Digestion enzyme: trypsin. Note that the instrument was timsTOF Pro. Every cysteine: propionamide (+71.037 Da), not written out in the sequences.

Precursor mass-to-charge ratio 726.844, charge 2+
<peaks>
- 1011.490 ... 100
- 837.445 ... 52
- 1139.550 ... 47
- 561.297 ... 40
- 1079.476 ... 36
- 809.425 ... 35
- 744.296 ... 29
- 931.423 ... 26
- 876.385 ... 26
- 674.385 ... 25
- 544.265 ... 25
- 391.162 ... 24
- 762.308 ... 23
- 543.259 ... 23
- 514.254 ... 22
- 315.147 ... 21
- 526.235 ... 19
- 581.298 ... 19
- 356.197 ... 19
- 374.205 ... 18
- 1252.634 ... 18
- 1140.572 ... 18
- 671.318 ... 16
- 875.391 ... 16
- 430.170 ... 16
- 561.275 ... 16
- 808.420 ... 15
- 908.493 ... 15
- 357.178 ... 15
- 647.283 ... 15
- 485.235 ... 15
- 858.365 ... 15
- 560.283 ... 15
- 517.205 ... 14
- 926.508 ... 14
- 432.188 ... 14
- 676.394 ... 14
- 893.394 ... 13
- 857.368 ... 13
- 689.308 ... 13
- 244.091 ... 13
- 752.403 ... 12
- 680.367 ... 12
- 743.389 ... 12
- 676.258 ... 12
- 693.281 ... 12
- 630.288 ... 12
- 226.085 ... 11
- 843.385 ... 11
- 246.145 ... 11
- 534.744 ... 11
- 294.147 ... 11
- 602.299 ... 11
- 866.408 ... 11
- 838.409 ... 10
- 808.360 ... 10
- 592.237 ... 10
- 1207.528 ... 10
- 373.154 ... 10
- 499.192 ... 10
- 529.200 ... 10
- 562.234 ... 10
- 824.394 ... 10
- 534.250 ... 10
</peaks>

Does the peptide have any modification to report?
Negative.

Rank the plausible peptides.
  ENFSGGTSLWQNI (confident, 99%)

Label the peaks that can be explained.
226.09 b2-18, 244.09 b2, 246.15 y2, 357.18 y3-17, 373.15 b3-18, 374.21 y3, 391.16 b3, 517.21 b5-18, 543.26 y4-17, 560.28 y4, 592.24 b6, 676.26 b7-17, 693.28 b7, 762.31 b8-18, 875.39 b9-18, 876.39 b9-17, 893.39 b9, 1079.48 b10, 1207.53 b11
Further peaks fit a co-eluting peptide: LSIQCYLSALDR/2 at m/z 726.89, with 561.30 y5, 674.39 y6, 837.45 y7, 1011.49 y8, 1139.55 y9, 1252.63 y10